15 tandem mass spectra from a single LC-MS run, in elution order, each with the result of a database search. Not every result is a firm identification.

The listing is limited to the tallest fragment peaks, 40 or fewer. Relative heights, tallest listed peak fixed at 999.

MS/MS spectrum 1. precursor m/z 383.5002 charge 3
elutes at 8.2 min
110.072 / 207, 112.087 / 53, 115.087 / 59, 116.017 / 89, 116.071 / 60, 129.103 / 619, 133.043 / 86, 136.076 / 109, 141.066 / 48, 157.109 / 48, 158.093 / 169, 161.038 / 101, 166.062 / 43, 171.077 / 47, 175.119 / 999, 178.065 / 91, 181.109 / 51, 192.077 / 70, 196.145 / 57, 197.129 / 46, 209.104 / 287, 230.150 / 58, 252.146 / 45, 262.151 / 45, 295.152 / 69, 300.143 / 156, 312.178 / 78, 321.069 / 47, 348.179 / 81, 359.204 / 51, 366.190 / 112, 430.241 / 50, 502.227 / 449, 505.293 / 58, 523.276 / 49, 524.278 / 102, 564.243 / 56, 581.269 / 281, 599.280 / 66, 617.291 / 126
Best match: C(cam)C(cam)TKPES(-h2o)ER, long shot; or C(cam)C(cam)TKPE(-h2o)SER, long shot; or C(cam)C(cam)TKPESE(-h2o)R, long shot
Protein match: Albumin (ALB, P02769)
Position in protein: 460-468
Peak identities, taking the likeliest candidate: 175.119 y1, 502.227 y4, 581.269 y5-H2O, 158.093 y1-NH3, 300.143 y5++, 133.043 a1, 599.280 y5, 230.150 internal TK, 112.087 imm(R-NH3), 157.109 y1-H2O, 321.069 b2

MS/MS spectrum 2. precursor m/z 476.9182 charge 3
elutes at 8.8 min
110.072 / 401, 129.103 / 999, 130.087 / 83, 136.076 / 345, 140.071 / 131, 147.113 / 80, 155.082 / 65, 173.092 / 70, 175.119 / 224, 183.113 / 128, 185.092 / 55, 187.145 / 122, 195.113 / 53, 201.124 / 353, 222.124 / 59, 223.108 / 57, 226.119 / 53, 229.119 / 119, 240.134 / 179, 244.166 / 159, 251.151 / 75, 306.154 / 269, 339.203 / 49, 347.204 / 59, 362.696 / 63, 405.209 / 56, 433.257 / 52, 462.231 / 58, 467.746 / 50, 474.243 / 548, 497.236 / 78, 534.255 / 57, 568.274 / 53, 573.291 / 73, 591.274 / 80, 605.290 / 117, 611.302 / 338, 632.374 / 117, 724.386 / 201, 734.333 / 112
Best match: Q(-nh3)KVVEKEAETER, toss-up
Peak identities: 175.119 y1, 240.134 b2, 605.290 y5, 734.333 y6, 222.124 b2-H2O, 534.255 y4, 223.108 b2-NH3, 405.209 y3, 339.203 b3

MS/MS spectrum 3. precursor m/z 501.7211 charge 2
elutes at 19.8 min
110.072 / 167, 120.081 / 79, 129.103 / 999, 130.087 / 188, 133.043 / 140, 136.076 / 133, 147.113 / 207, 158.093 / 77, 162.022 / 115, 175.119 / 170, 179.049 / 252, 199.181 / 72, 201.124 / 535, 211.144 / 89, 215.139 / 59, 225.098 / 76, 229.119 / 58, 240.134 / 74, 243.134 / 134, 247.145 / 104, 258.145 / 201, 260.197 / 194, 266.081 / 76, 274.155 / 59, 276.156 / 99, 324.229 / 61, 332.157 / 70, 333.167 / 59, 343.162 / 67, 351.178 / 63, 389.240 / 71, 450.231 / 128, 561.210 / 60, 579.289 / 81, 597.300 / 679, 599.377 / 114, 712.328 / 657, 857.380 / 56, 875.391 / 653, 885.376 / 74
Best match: DLNVHSASC(cam), very likely
Mods: carbamidomethylation on C9
Monoisotopic mass: 1001.4236 Da
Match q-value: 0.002
Protein match: Chitinase-like protein 4 (Chil4, Q91Z98)
Position in protein: 386-394
Peak identities: 201.124 a2, 179.049 y1, 110.072 imm(H), 133.043 imm(C(cam)), 579.289 b5, 266.081 y2, 343.162 b3, 561.210 y5, 229.119 b2

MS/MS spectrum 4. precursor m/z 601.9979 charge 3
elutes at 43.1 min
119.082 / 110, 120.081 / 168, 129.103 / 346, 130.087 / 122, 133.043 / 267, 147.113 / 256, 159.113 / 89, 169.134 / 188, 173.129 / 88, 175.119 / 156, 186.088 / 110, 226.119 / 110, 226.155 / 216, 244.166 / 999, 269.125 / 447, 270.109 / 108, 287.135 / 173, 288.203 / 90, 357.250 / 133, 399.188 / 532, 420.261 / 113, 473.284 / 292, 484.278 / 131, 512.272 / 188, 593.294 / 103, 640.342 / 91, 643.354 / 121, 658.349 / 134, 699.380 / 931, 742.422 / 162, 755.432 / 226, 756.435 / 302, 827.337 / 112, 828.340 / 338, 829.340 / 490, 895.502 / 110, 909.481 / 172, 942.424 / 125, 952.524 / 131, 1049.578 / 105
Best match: SLGK(cam)GSAPPGPVPEGQIR, long shot; or (cam)-SLGKGSAPPGPVPEGQIR, long shot
Peak identities, taking the likeliest candidate: 699.380 y6, 473.284 y4, 909.481 b10, 175.119 y1, 658.349 b7, 952.524 y9, 895.502 y8, 1049.578 y10, 640.342 b7-H2O, 288.203 y2, 173.129 a2

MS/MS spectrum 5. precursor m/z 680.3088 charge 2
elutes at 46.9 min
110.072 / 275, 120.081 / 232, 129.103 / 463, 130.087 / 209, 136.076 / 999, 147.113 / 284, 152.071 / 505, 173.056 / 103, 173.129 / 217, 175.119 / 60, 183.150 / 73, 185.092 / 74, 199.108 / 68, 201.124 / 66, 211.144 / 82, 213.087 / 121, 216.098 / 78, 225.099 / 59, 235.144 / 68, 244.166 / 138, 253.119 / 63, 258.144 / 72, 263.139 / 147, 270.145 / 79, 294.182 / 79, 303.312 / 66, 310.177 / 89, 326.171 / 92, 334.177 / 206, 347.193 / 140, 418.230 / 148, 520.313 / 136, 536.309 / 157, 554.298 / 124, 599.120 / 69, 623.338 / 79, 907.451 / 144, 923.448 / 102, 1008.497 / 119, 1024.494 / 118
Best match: DGYTGENSP(ox)LYK, likely
Peak identities: 136.076 imm(Y), 129.103 y1-H2O, 147.113 y1, 130.087 y1-NH3, 536.309 y4, 1024.494 y9, 173.056 b2, 923.448 y8, 310.177 y2, 623.338 y5

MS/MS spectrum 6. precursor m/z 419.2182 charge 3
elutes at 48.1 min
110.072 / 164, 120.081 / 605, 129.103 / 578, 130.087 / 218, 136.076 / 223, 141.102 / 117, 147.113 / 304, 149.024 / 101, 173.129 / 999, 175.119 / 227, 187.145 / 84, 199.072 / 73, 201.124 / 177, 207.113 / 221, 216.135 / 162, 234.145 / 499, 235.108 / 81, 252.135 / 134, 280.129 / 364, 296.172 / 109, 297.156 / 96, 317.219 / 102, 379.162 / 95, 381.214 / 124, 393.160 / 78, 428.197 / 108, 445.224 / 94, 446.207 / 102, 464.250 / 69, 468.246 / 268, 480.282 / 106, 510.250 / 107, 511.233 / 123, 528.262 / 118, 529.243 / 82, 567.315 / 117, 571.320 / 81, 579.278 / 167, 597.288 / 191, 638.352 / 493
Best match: QK(cam)MTLESFSK, toss-up; or (cam)-QKMTLESFSK, long shot
Peak identities, taking the likeliest candidate: 120.081 imm(F), 129.103 y1-H2O, 234.145 y2, 147.113 y1, 468.246 y4, 130.087 y1-NH3, 597.288 y5, 579.278 y5-H2O, 216.135 y2-H2O, 381.214 y3, 528.262 b4-H2O, 296.172 b2-H2O, 428.197 b3-NH3, 297.156 b2-NH3, 445.224 b3, 529.243 b4-NH3

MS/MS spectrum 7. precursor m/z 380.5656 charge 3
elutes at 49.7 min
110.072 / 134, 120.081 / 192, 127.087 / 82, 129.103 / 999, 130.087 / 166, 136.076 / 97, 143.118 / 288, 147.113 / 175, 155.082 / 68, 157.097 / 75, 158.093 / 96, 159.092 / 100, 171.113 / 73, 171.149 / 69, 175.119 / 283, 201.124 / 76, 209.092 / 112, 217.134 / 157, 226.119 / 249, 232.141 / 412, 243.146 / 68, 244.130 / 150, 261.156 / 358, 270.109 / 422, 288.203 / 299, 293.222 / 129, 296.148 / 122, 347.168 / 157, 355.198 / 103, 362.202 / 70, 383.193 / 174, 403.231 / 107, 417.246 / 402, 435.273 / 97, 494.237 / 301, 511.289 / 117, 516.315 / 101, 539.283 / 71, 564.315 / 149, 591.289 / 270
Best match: VTAE(-h2o)KLIDLR, likely; or VT(-h2o)AEKLIDLR, long shot; or LKPGDLVGVNK, long shot
Peak identities, taking the likeliest candidate: 288.203 y2, 175.119 y1, 383.193 b4, 511.289 b5, 403.231 y3, 355.198 a4, 516.315 y4, 158.093 y1-NH3, 201.124 b2

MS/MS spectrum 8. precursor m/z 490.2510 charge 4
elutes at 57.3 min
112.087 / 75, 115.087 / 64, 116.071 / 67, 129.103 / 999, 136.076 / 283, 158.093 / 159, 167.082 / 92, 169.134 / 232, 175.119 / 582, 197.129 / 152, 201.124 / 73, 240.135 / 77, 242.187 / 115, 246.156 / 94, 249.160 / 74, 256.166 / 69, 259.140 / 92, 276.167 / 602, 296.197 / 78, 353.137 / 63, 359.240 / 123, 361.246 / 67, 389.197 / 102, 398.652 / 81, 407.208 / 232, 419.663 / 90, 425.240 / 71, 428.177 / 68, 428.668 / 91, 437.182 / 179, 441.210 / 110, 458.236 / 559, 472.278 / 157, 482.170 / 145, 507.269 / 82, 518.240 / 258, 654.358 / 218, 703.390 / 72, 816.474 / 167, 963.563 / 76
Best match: IKVEKPVVEMDGDE(-h2o)MTR, long shot; or IKVEKPVVEMD(-h2o)GDEMTR, long shot; or IKVE(-h2o)KPVVEMDGDEMTR, long shot; or IKVEKPVVE(-h2o)MDGDEMTR, long shot
Peak identities, taking the likeliest candidate: 276.167 y2, 175.119 y1, 518.240 y4, 407.208 y3, 654.358 b12-H2O++, 158.093 y1-NH3, 242.187 b2, 389.197 y3-H2O, 259.140 y2-NH3, 296.197 internal PVV, 112.087 imm(R-NH3), 425.240 internal PVVE

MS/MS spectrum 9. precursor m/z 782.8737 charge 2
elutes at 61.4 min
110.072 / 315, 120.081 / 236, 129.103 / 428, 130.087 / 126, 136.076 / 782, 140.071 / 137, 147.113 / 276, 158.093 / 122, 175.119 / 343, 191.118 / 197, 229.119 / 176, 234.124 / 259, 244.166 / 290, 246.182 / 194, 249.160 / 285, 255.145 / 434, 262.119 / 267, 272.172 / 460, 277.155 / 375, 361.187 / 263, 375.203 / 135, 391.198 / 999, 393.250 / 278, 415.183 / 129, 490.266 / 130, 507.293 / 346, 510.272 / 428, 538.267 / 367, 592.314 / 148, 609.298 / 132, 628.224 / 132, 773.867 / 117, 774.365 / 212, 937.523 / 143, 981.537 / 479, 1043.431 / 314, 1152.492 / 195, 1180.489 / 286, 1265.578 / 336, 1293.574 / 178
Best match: AFEEESTLNHIPR with a sodium ion in place of a proton (+21.982 Da); the site is not settled, toss-up
Peak identities: 272.172 y2, 255.145 y2-NH3, 175.119 y1, 1265.578 a11, 110.072 imm(H), 1043.431 b9, 1180.489 b10, 120.081 imm(F), 774.365 p-NH3++, 191.118 a2, 1152.492 a10, 1293.574 b11, 937.523 y8, 628.224 b5, 158.093 y1-NH3, 773.867 p-H2O++

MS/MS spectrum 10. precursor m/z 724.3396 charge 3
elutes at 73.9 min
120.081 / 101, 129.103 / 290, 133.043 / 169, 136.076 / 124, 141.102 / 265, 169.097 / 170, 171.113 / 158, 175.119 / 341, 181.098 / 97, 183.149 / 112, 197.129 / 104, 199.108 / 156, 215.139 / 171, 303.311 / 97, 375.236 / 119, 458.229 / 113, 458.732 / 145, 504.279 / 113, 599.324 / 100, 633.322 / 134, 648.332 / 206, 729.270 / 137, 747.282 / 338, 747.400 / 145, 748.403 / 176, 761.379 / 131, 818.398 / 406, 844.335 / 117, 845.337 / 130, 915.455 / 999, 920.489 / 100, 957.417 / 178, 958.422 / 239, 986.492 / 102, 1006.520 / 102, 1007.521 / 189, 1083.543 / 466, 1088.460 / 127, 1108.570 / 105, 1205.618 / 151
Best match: C(pyrocam)SVC(cam)KEPIMPAPGQEETVR, likely
Peak identities: 915.455 y8, 1083.543 y10, 818.398 y7, 175.119 y1, 747.282 b6, 141.102 internal PA-CO, 957.417 b8, 169.097 internal PA, 133.043 imm(C(cam)), 729.270 b6-H2O, 633.322 y5, 761.379 y6, 1088.460 b9, 375.236 y3, 844.335 b7, 504.279 y4, 458.229 y8++, 986.492 y9

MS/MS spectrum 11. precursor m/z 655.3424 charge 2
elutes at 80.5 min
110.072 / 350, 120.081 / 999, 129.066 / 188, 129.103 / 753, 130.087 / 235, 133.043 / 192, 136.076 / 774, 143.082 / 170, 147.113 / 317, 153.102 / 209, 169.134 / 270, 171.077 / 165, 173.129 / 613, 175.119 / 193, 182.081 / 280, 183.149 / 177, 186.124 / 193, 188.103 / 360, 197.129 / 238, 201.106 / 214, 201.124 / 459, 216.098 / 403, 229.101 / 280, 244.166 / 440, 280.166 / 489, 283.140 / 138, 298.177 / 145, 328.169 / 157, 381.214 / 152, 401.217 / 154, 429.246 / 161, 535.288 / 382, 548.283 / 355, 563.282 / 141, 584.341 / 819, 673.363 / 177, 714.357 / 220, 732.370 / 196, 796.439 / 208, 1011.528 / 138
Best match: NTGKFPSPVTVY, likely
Peak identities: 120.081 imm(F), 136.076 imm(Y), 280.166 internal PVT-H2O, 216.098 b2, 188.103 a2, 548.283 b5, 182.081 y1, 714.357 b7-H2O, 732.370 b7, 401.217 b4, 381.214 internal PSPV, 298.177 internal PVT, 1011.528 b10-H2O

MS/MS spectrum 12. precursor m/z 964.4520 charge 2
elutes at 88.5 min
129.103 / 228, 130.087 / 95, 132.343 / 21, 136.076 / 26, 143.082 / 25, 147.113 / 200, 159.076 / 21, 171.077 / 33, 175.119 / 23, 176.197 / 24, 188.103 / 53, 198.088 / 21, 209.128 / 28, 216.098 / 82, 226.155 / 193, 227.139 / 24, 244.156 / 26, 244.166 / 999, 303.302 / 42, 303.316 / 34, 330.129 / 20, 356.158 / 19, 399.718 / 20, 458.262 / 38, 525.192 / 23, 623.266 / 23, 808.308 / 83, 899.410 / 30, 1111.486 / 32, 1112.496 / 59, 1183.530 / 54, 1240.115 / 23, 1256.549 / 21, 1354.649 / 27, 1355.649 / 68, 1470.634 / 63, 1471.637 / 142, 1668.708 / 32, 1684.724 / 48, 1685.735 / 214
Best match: NTGTEAPDYLATVDVDPK and a sodium ion in place of a proton (+21.982 Da), position not fixed by the fragments, toss-up
Peak identities: 244.166 y2, 129.103 y1-H2O, 147.113 y1, 226.155 y2-H2O, 130.087 y1-NH3, 808.308 b8, 216.098 b2, 1470.634 b14, 188.103 a2, 1684.724 b16, 458.262 y4, 136.076 imm(Y), 227.139 y2-NH3, 525.192 b5, 1256.549 b12, 198.088 b2-H2O, 159.076 internal TG, 330.129 internal DVD, 356.158 b4-H2O

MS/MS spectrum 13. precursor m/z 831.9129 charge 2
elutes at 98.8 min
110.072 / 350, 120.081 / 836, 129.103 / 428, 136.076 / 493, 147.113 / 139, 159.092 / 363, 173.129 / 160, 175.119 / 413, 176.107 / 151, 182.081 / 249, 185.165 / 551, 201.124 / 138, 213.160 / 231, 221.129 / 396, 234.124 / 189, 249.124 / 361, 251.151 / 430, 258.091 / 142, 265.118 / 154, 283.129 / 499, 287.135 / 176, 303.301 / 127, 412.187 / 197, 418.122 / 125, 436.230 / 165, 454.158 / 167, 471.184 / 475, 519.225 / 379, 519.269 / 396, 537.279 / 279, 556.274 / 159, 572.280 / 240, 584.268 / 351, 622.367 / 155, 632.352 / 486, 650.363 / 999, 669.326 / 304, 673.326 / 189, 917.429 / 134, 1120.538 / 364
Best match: IHGQTIPSDGNIFTY, near certain
Mods: none
Monoisotopic mass: 1661.8049 Da
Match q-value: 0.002
Protein match: Aldehyde dehydrogenase, cytosolic 1 (Aldh1a7, O35945)
Position in protein: 140-154
Peak identities: 650.363 b6, 120.081 imm(F), 283.129 y2, 136.076 imm(Y), 632.352 b6-H2O, 471.184 internal PSDGN, 251.151 b2, 221.129 internal FT-CO, 519.269 b5-H2O, 1120.538 b11, 249.124 internal FT, 584.268 internal PSDGNI, 110.072 imm(H), 537.279 b5, 182.081 y1, 412.187 y3-H2O, 287.135 internal GQT, 436.230 b4, 622.367 a6, 265.118 y2-H2O

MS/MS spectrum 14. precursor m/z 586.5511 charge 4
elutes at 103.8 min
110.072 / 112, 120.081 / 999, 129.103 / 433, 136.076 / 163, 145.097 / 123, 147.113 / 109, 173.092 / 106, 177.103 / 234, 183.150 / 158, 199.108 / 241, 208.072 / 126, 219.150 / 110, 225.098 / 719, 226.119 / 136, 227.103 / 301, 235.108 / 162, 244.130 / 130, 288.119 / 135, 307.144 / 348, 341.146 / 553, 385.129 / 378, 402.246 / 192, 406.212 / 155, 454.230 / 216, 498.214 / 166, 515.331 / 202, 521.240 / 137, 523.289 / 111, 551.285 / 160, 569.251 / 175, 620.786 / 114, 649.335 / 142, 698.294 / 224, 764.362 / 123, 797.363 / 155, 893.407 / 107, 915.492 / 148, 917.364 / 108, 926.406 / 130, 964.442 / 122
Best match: AIPENLPPLTADFAEDKDVC(cam)K, very likely
Mods: carbamidomethylation on C20
Monoisotopic mass: 2342.1464 Da
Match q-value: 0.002
Protein match: Albumin (ALB, P02769)
Position in protein: 320-340
Peak identities: 120.081 imm(F), 341.146 internal PEN, 129.103 y1-H2O, 307.144 y2, 454.230 internal IPEN, 551.285 internal PENLP, 406.212 y3, 649.335 y5, 521.240 y4, 288.119 internal TAD, 764.362 y6, 964.442 y8, 147.113 y1, 893.407 y7

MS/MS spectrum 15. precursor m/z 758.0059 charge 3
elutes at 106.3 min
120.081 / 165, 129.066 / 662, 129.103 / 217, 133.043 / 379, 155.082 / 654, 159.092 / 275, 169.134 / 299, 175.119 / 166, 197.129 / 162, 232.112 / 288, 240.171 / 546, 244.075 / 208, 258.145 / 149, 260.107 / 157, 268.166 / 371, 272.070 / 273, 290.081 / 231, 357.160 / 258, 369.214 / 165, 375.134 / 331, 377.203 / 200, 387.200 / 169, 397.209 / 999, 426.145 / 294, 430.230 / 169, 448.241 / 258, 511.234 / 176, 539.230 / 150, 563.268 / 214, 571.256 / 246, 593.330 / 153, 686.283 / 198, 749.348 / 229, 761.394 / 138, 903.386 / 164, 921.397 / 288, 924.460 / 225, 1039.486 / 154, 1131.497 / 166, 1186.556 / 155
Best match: no peptide assigned

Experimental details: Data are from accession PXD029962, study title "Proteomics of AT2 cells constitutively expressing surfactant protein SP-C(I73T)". The sample analysed here came from Mus musculus. Proteomic comparison of isolated lung alveolar type 2 cells from postnatal day 21 mice. Mice carry the surfactant protein C I73T knock-in mutation, with or without AT2-specific Emc3 deletion, and are compared with controls. The aim is to see how Emc3 loss changes the proteome altered by the mutation. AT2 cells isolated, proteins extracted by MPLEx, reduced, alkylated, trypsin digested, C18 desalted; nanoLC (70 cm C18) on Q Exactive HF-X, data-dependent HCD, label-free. Sample conditions: strain: C57BL/6J; material: isolated lung alveolar type 2 cells; genotype: Sftpc I73T knock-in (I73T/CreERT). Proteolysis was carried out with trypsin. The method of fragmentation was HCD.